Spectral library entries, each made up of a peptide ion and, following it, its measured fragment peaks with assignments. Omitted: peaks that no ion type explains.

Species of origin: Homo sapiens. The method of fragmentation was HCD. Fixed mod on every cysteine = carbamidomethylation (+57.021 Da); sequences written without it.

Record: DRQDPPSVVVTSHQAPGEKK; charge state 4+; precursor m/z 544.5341
- 110.071 : 189 <immonium H>
- 129.102 : 240 <y1-H2O>
- 147.113 : 120 <y1>
- 171.149 : 134 <int VV-CO>
- 199.144 : 112 <int VV>
- 258.116 : 79 <b4^2>
- 275.208 : 114 <y2>
- 306.641 : 125 <b5^2>
- 389.681 : 91 <b7-H2O^2>
- 400.199 : 73 <b3>
- 491.265 : 86 <y9^2>
- 515.221 : 999 <b4>
- 541.782 : 283 <y10^2>
- 554.303 : 85 <y16^3>
- 558.324 : 161 <y5>
- 591.317 : 416 <y11^2>
- 612.273 : 366 <b5>
- 629.363 : 97 <y6>
- 640.851 : 428 <y12^2>
- 690.389 : 130 <y13^2>
- 733.904 : 184 <y14^2>
- 757.428 : 94 <y7>
- 778.344 : 156 <b7-H2O>
- 796.360 : 208 <b7>
- 895.430 : 154 <b8>
- 1082.561 : 112 <y10>
Confidence: confident, 99%

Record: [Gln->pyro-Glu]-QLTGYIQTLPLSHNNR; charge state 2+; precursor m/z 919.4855
- 136.076 : 151 <immonium Y>
- 175.119 : 45 <y1>
- 212.103 : 26 <int QT-H2O>
- 230.114 : 25 <int QT>
- 242.150 : 38 <int IQ>
- 308.161 : 64 <b3-H2O>
- 325.188 : 58 <int IQT-H2O>
- 326.172 : 55 <b3>
- 343.198 : 39 <int IQT>
- 365.183 : 153 <b4-H2O>
- 383.193 : 321 <b4>
- 403.205 : 54 <y3>
- 518.261 : 298 <a5>
- 540.265 : 82 <y4>
- 546.256 : 392 <b5>
- 581.804 : 25 <y10-NH3^2>
- 627.296 : 122 <y5>
- 631.347 : 42 <a6>
- 646.858 : 23 <y11^2>
- 659.340 : 145 <b6>
- 740.382 : 30 <y6>
- 819.421 : 24 <y7-H2O>
- 820.407 : 64 <y7-NH3>
- 837.433 : 999 <y7>
- 870.435 : 86 <b8-H2O>
- 888.444 : 52 <b8>
- 910.974 : 30 <precursor-NH3^2>
- 950.517 : 205 <y8>
- 1051.565 : 335 <y9>
- 1161.611 : 41 <y10-H2O>
- 1162.603 : 86 <y10-NH3>
- 1179.624 : 379 <y10>
- 1292.710 : 161 <y11>
Confidence: confident, 99%

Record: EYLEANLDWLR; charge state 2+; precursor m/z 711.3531
- 136.075 : 274 <immonium Y>
- 175.118 : 295 <y1>
- 215.138 : 160 <int LE-CO>
- 243.133 : 391 <int LE>
- 265.117 : 999 <a2>
- 271.175 : 48 <y2-NH3>
- 275.101 : 258 <b2-H2O>
- 288.202 : 162 <y2>
- 293.112 : 484 <b2>
- 314.169 : 78 <int LEA>
- 388.186 : 225 <b3-H2O>
- 414.195 : 27 <int ANLD>
- 457.258 : 28 <y3-NH3>
- 474.280 : 762 <y3>
- 517.231 : 42 <b4-H2O>
- 589.308 : 450 <y4>
- 702.393 : 279 <y5>
- 799.408 : 97 <y6-NH3>
- 816.435 : 533 <y6>
- 887.470 : 756 <y7>
- 998.495 : 112 <y8-H2O>
- 999.486 : 145 <y8-NH3>
- 1016.512 : 575 <y8>
- 1129.594 : 279 <y9>
Confidence: confident, 99%